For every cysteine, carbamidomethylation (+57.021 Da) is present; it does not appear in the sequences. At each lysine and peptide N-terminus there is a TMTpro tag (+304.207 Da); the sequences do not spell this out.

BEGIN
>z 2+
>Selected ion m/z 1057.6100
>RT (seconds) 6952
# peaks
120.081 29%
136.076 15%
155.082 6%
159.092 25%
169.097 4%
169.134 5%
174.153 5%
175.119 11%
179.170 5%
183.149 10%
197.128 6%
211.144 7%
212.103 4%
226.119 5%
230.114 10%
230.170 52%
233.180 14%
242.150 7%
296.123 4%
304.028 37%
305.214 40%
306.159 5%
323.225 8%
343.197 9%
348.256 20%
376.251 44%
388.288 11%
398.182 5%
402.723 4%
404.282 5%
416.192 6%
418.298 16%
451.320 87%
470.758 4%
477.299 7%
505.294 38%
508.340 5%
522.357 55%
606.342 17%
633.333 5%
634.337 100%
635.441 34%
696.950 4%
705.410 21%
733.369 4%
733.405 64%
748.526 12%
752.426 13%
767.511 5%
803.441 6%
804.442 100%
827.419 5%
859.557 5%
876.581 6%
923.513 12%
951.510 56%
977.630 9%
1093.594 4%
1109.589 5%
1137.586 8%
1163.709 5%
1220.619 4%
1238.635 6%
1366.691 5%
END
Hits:
1. AEEVAFWTQLLAK | 0.99
Mods: only the fixed ones; Chemical formula: C87[13C]14H158N18[15N]4O26; Intensity explained: 75%; Bonds covered: 12 of 12
Interpreted peaks:
634.337	b3
804.442	b5
451.320	y1
733.405	b4
951.510	b6
522.357	y2
376.251	b1
305.214	tag ion
505.294	b2
635.441	y3
120.081	imm F
159.092	imm W
705.410	a4
348.256	a1
606.342	a3
748.526	y4
923.513	a6
230.114	int. TQ
343.197	int. TQL
977.630	y6
1137.586	b7
477.299	a2
242.150	int. QL
1238.635	b8
876.581	y5
416.192	int. WTQ
398.182	int. WTQ-H2O
1366.691	b9
1109.589	a7
859.557	y5-NH3
1163.709	y7
1220.619	b8-H2O
212.103	int. TQ-H2O

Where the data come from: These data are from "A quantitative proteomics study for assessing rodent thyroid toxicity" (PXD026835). The specimen is from Rattus norvegicus. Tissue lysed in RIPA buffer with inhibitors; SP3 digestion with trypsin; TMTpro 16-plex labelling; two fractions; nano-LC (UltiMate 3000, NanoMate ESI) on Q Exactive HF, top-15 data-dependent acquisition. Experimental condition: strain: Wistar (RjHan:WI), male; material: liver; fraction: 1. Proteolysis was carried out with trypsin. Precursors were fragmented using HCD; instrument: Q Exactive HF.